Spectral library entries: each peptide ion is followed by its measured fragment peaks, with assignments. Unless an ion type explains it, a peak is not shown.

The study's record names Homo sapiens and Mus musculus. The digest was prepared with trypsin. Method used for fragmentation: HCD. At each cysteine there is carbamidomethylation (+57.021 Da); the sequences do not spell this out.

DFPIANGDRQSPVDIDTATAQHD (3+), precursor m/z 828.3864
110.071: 36 = imm. H
120.080: 32 = imm. F
183.149: 78 = internal PI-CO
211.144: 35 = internal PI
235.108: 84 = a2
263.103: 22 = b2
271.104: 57 = y2
282.180: 13 = internal PIA
312.153: 10 = internal PVD
360.156: 23 = b3
382.132: 7 = y3-NH3
399.157: 7 = y3
470.200: 13 = y4
571.248: 21 = y5
641.797: 9 = y12++
642.287: 21 = y6
741.018: 32 = y21+++
741.356: 53 = y21+++ iso1
743.330: 35 = y7
822.712: 9 = p-NH3+++
858.360: 46 = y8
913.421: 20 = y17++
953.424: 8 = y9-H2O
961.930: 7 = y18-NH3++
962.432: 9 = y18-NH3++ iso1
970.445: 38 = y18++
996.964: 19 = y19-H2O++
997.446: 21 = y19-NH3++
1005.959: 100 = y19++
1053.990: 8 = y20-NH3++
1062.504: 29 = y20++
1068.462: 7 = y10-H2O
1086.473: 31 = y10
1111.029: 64 = y21++
1201.555: 16 = b11
1282.596: 18 = y12
1369.627: 7 = y13
1740.804: 7 = b16
Assignment confidence: high